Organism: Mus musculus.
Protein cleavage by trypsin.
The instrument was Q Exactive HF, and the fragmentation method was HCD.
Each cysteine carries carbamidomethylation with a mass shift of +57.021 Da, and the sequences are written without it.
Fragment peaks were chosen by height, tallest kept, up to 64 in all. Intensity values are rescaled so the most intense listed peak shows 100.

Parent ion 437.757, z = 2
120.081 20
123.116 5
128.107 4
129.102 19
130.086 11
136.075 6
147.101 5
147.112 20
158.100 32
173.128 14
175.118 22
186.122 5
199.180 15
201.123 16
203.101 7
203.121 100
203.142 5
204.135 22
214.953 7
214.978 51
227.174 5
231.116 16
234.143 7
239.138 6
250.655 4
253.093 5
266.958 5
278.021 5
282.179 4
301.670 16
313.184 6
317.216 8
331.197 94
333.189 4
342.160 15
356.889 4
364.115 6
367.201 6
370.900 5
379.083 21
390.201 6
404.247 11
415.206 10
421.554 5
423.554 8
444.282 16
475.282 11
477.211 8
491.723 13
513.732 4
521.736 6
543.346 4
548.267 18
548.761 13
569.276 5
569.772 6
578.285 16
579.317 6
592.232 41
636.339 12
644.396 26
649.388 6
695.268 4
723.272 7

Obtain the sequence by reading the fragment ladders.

Precursor m/z 437.757 at 2+ works out to 873.499 Da neutral mass.

y series, C-terminal residue first, counted from water plus a proton (19.018):
y1 147.112: +128.094 = K
y2 234.143: +87.031 = S
y3 331.197: +97.054 = P
y4 444.282: +113.085 = L/I
y5 543.346: +99.064 = V
y6 644.396: +101.050 = T
Interval from the last y ion to the full peptide (MH+): 230.11 = a mass that would fit M + V

Together the steps give [gap 230.11]TVLPSK, with each open stretch written as its mass. Leu and Ile weigh the same, so both are written L.

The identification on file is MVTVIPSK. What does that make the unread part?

- MV: calculated 230.109, observed 230.11
Peptide mass: 873.499 Da (calculated).

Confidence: 0.99
Ion assignments: 147.11 y1; 234.14 y2; 331.20 y3; 444.28 y4; 543.35 y5; 644.40 y6; 231.12 b2; 129.10 y1-H2O; 130.09 y1-NH3; 313.18 y3-H2O; 203.12 a2